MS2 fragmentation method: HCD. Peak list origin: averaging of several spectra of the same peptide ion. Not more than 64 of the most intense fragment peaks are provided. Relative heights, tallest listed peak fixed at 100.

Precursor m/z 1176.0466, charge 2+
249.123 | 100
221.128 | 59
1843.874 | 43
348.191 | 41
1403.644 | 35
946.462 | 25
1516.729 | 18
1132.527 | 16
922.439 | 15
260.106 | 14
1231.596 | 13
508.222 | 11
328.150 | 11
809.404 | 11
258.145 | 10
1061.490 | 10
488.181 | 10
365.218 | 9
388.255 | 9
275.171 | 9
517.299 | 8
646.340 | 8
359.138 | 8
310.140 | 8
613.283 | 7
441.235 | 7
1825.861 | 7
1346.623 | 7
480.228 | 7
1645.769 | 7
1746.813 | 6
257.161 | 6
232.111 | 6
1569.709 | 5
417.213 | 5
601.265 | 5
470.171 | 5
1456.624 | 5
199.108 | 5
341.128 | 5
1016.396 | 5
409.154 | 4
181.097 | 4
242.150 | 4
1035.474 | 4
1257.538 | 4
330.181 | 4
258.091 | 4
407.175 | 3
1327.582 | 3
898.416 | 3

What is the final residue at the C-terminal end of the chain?
K = lysine.

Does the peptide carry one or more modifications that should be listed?
Yes, this peptide has carbamidomethylation on C4.

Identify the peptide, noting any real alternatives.
* TFVC(+57.02)PTELGDVADHYEELQK (99%)

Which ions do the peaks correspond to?
- internal PT-H2O, 181.097
- internal PT, 199.108
- a2, 221.128
- internal VC(+57.02)-CO, 232.111
- internal LQ, 242.150
- b2, 249.123
- y2-H2O, 257.161
- internal C(+57.02)P, 258.091
- y2-NH3, 258.145
- internal VC(+57.02), 260.106
- y2, 275.171
- internal PTE-H2O, 310.140
- internal PTE, 328.150
- b3-H2O, 330.181
- internal C(+57.02)PT-H2O, 341.128
- b3, 348.191
- internal C(+57.02)PT, 359.138
- y3, 388.255
- internal FVC(+57.02), 407.175
- internal PTEL, 441.235
- a4, 480.228
- internal C(+57.02)PTE, 488.181
- b4, 508.222
- y4, 517.299
- internal PTELGD, 613.283
- y5, 646.340
- y6, 809.404
- y16^2, 922.439
- y7, 946.462
- y8, 1061.490
- y9, 1132.527
- y10, 1231.596
- y11, 1346.623
- y12, 1403.644
- y13, 1516.729
- y14, 1645.769
- y15, 1746.813
- y16-H2O, 1825.861
- y16, 1843.874

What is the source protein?
Alkyl hydroperoxide reductase C (ahpC, P0AE08), residues 44 to 63.

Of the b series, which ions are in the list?
b2, b3 and b4.

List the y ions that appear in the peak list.
y2, y3, y4, y5, y6, y7, y8, y9, y10, y11, y12, y13, y14, y15 and y16.

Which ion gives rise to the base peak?
The peak at m/z 249.123 is assigned to b2, which represents the first 2 residues (TF), charge 1+.